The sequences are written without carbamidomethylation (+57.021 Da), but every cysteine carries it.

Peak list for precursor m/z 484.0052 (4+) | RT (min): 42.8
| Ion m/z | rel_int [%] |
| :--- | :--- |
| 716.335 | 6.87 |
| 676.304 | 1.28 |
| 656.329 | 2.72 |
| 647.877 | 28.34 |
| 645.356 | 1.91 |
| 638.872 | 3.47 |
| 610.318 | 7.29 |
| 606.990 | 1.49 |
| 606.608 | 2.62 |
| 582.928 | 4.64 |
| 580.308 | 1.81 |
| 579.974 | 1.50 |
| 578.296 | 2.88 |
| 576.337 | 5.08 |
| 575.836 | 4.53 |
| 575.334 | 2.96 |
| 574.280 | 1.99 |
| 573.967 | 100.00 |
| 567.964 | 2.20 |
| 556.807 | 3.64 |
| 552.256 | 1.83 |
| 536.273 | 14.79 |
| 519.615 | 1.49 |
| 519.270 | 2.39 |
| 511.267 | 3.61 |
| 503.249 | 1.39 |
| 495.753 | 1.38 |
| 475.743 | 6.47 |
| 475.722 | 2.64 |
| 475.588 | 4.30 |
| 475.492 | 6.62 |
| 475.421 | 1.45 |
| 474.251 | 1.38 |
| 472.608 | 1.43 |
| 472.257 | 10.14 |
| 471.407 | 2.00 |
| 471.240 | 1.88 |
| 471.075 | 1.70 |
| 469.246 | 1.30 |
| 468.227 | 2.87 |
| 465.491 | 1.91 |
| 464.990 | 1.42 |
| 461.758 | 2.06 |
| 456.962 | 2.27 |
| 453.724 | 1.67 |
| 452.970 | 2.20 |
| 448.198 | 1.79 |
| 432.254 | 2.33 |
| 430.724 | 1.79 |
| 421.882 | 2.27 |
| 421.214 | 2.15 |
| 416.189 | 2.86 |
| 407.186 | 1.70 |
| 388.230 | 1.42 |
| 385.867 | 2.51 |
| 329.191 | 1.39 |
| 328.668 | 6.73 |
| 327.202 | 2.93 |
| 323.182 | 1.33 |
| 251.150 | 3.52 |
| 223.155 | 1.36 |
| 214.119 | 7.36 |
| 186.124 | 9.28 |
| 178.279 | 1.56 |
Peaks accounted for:
mz,ion
573.97,y15+++
536.27,y14+++
472.26,y8++
186.12,a2
214.12,b2
327.20,b3
578.30,y10++
385.87,y10+++
430.72,y15++++
606.99,y16+++
503.25,y13+++
495.75,b9++
Top candidate: NVIVHTNPDPSNTVNRR 0.85
Mods: none
Elemental formula: C80H133N29O27
Monoisotopic mass: 1931.9926 Da
Error: -0.5 ppm
Matched intensity: 48%
Bonds covered: 6 of 16
Source protein: Nhs protein (Nhs, B7ZWM3)
Stretches of unproven order: H5-N7, P8-D9, P10-R17

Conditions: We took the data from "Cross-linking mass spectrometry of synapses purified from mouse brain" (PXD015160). organism=Mus musculus. Sample conditions: material: hippocampal synaptosomes; treatment: DSSO cross-linking. Protein cleavage by trypsin. The fragmentation method was CID, and the measurements were made on LTQ Orbitrap.